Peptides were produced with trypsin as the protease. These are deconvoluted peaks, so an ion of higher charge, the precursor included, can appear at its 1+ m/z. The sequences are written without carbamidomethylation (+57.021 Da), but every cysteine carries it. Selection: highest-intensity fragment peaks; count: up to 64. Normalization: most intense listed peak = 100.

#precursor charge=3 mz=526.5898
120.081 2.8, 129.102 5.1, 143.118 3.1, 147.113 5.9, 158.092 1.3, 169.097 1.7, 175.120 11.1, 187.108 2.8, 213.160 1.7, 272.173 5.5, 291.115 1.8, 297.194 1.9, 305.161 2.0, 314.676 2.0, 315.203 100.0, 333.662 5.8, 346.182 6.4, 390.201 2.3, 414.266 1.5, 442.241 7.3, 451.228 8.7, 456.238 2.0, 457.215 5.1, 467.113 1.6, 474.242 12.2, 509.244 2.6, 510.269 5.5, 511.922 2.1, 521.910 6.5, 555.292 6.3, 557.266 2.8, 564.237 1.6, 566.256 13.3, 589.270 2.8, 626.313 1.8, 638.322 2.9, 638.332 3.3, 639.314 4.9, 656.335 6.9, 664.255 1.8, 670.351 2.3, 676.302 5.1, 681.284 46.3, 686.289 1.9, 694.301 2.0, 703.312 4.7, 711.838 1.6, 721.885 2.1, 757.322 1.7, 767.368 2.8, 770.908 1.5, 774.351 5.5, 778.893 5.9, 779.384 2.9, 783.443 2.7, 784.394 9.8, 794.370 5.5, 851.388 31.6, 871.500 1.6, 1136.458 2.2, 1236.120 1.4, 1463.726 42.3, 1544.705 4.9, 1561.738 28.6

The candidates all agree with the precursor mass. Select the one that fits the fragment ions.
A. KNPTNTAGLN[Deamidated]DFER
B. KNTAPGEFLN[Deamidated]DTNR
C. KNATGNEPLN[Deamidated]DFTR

Option A.

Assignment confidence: 99%
Explained peaks: [(175.120, "y1"), (451.228, "y3"), (566.256, "y4"), (681.284, "y5"), (794.370, "y6"), (851.388, "y7"), (555.292, "b5"), (656.335, "b6"), (784.394, "b8"), (158.092, "y1-NH3"), (664.255, "y5-NH3"), (638.322, "b6-H2O"), (639.314, "b6-NH3"), (767.368, "b8-NH3"), (120.081, "imm. F")]